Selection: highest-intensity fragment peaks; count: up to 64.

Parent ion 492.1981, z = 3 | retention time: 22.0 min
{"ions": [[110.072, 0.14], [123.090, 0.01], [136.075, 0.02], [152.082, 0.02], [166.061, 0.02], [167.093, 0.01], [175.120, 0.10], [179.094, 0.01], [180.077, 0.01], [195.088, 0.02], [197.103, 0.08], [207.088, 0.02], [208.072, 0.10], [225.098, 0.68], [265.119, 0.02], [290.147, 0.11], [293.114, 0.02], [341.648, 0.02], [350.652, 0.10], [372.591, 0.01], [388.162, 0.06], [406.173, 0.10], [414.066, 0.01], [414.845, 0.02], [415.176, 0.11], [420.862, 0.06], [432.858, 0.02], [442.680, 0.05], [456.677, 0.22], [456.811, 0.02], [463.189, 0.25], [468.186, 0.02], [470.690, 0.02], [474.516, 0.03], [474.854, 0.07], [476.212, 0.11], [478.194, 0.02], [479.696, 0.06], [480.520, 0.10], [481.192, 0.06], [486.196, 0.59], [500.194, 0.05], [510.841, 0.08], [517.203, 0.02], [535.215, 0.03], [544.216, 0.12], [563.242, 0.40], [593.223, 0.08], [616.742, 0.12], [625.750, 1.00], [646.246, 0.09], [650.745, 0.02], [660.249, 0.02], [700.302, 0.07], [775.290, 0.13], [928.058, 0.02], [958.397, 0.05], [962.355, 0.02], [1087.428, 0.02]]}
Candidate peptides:
1. SHYEEEHSGEDR (almost certain)
Mods: none
Molecular formula: C59H83N19O26
Theoretical neutral mass: 1473.5757 Da
Bonds covered: 10 of 11
Source protein: Rabenosyn-5 (RBSN, Q9H1K0)
Location: 31-42
Protein's organism: Homo sapiens
Precursor neutral mass: 1473.572 Da
What each peak is:
mz,ion
175.120,y1+
290.147,y2+
476.212,y4+
563.242,y5+
700.302,y6+
350.652,y6++
415.176,y7++
479.696,y8++
1087.428,y9+
544.216,y9++
625.750,y10++
463.189,y11+++
225.098,b2+
388.162,b3+
517.203,b4+
646.246,b5+
775.290,b6+
456.677,b7++
500.194,b8++
593.223,b10++
650.745,b11++
341.648,y6-H2O++
406.173,y7-H2O++
470.690,y8-H2O++
535.215,y9-H2O++
616.742,y10-H2O++
207.088,b2-H2O+
197.103,a2+
486.196,prec-H2O+++
265.119,internal-YE-CO
293.114,internal-YE
110.072,immonium H
136.075,immonium Y

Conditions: The origin of the sample is Homo sapiens. The fragments were produced by HCD.